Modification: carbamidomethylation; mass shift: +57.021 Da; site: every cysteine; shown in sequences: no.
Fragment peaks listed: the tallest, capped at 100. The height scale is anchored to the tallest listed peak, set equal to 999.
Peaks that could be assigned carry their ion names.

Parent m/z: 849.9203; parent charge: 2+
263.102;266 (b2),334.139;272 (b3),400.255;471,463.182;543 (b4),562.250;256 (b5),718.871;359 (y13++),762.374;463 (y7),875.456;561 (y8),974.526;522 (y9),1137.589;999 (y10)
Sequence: FDAEVYVLSKEEGGR
Posterior probability: 0.99
PTMs: none; Molecular formula: C75H115N19O26; Calculated mass: 1697.8261 Da; Neutral mass: 1697.826 Da

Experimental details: Recorded for this sample: material: biological traces on historical clothing; extract: SDS-PAGE single band, trypsin digest. Protease for the digest: trypsin. Data were collected on Orbitrap Astral.